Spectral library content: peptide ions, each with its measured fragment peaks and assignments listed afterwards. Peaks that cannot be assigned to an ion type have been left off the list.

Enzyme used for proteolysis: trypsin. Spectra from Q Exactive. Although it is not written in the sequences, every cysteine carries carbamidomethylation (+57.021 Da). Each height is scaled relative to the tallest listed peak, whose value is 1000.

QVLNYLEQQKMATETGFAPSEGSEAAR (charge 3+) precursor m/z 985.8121
903.417	1000 y9
974.454	288 y10
1178.545	281 y12
1279.593	229 y13
1121.522	152 y11
590.289	109 y6
601.299	97 b5-NH3
1711.756	94 y17
228.134	93 b2
806.364	92 y8
1509.681	78 y15
1580.723	57 y16
1408.644	46 y14
719.333	37 y7
714.385	32 b6-NH3
886.395	29 y9-NH3
317.193	29 y3
391.198	27 internal LNY
438.235	24 b4-NH3
600.315	24 b5-H2O
324.192	22 b3-NH3
1099.548	22 b9-NH3
437.252	21 b4-H2O
885.408	20 y9-H2O
1364.656	19 y25^2+
210.124	19 b2-H2O
341.219	18 b3
1098.558	15 b9-H2O
1358.680	14 b11-NH3
618.323	12 b5
713.398	11 b6-H2O
957.434	11 y10-NH3
Assignment confidence: very high, 99%

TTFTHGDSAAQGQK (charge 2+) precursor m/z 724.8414
861.409	1000 y9
998.469	683 y10
499.735	386 y10^2+
332.193	238 y3
147.113	231 y1
989.431	207 b10
120.081	179 imm F
110.072	170 imm H
129.102	160 y1-H2O
185.093	136 b2-H2O
531.289	135 y5
550.261	123 y11^2+
203.102	108 b2
130.087	71 y1-NH3
Assignment confidence: very high, 99%

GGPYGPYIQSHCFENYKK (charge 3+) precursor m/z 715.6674
1770.826	1000 y14
233.129	810 internal PY-CO
1212.537	476 y9
318.145	315 internal GPY
261.124	296 internal PY
212.102	296 b3
988.455	272 y7
1125.511	256 y8
857.406	242 y13^2+
1340.604	223 y10
155.081	210 internal GP
828.420	205 y6
1753.814	156 y14-NH3
1323.579	152 y10-NH3
275.208	134 y2
967.445	80 y15^2+
727.345	70 y11^2+
249.159	67 internal YI-CO
971.435	58 y7-NH3
292.165	55 internal YK
681.360	48 y5
257.197	47 y2-H2O
438.273	39 y3
431.230	39 internal GPYI
277.154	29 internal YI
Assignment confidence: very high, 99%

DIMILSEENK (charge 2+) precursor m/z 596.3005
201.124	1000 a2
719.357	677 y6
229.118	630 b2
606.274	484 y5
832.441	398 y7
86.097	392 imm L/I
963.481	293 y8
217.137	281 internal IM-CO
360.159	277 b3
104.053	240 imm M
261.156	201 y2
245.132	138 internal IM
129.102	133 y1-H2O
519.241	105 y4
372.188	97 y3-H2O
390.198	75 y3
147.113	72 y1
217.082	67 internal SE
84.081	62 imm K-NH3
459.208	52 internal LSEE
701.349	50 y6-H2O
346.125	47 internal SEE
501.231	39 y4-H2O
312.156	38 internal LSE-H2O
473.244	33 b4
130.086	33 y1-NH3
244.093	28 internal EN
328.115	24 internal SEE-H2O
589.246	23 y5-NH3
259.092	23 internal EE
243.146	22 y2-H2O
189.087	19 internal SE-CO
88.040	16 a1
330.166	16 internal LSE
588.264	14 y5-H2O
460.167	13 internal SEEN
358.216	12 internal IMI
102.055	11 imm E
Assignment confidence: very high, 99%